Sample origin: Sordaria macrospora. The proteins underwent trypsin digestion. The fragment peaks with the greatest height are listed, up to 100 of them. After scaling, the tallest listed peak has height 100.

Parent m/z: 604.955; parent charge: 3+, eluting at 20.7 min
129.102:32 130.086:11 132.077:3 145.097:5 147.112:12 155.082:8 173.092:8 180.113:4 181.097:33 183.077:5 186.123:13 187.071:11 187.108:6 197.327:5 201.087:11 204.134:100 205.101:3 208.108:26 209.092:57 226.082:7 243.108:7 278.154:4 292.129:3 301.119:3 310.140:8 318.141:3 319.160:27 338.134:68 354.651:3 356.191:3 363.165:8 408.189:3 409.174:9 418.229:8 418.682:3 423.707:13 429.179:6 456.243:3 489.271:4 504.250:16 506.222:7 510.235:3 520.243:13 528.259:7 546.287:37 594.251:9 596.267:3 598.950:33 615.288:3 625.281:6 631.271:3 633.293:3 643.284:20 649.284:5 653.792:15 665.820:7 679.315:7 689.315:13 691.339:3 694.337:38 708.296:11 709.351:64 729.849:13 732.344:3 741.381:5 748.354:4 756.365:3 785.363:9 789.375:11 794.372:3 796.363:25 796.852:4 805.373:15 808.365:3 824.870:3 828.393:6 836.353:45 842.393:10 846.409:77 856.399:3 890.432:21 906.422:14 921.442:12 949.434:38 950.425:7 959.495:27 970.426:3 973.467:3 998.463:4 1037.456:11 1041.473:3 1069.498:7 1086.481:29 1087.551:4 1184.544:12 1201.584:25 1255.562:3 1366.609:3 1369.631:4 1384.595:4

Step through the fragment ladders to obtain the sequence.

The precursor ion (m/z 604.955, charge 3+) has a neutral mass of 1811.843 Da.

Starting from water plus a proton (19.018), the y series reads from the C-terminus:
y1 147.112: +128.094 = K
y2 204.134: +57.022 = G
y3 319.160: +115.026 = D
y4 418.229: +99.069 = V
y5 489.271: +71.042 = A
y6 546.287: +57.016 = G
y7 709.351: +163.064 = Y
y8 846.409: +137.058 = H
y9 959.495: +113.086 = L/I
y10 1087.551: +128.056 = Q
y11 1201.584: +114.033 = N
Last y ion to MH+: 611.27 = a stretch that the mass alone does not identify

Result: [611.27 Da]NQLHYGAVDGK, incomplete where a mass is shown. Any L could be I.

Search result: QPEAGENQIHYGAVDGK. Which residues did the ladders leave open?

611.27 = QPEAGE (calculated 611.255)
Its calculated mass is 1811.844 Da, and the precursor gives 1811.843.

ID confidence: confident
Assigned peaks:
129.102 y1-H2O
130.086 y1-NH3
147.112 y1
183.077 int(EA-H2O)
186.123 y2-H2O
187.071 int(GE)
187.108 y2-NH3
201.087 int(EA)
204.134 y2
208.108 b2-H2O
209.092 b2-NH3
243.108 int(NQ)
292.129 int(YGA)
319.160 y3
338.134 b3-NH3
356.191 int(NQI)
408.189 b4-H2O
409.174 b4-NH3
418.229 y4
423.707 y8^2
489.271 y5
546.287 y6
594.251 b6-H2O
598.950 precursor-H2O^3
625.281 b11-H2O^2
653.792 b12-H2O^2
665.820 y12^2
689.315 b13-H2O^2
691.339 y7-H2O
694.337 y13^2
708.296 b7-H2O
709.351 y7
729.849 y14^2
785.363 y15-H2O^2
794.372 y15^2
796.363 b15-H2O^2
796.852 b15-NH3^2
805.373 b15^2
824.870 b16-H2O^2
828.393 y8-H2O
836.353 b8-H2O
846.409 y8
949.434 b9-H2O
950.425 b9-NH3
959.495 y9
1087.551 y10
1201.584 y11
Likely also present: ATM[Oxidation]TGVEPEMK (2+, m/z 605.28): b2 173.092, y2 278.154, y4 504.250, y5 633.293, y7 789.375, y8 890.432, y9 1037.456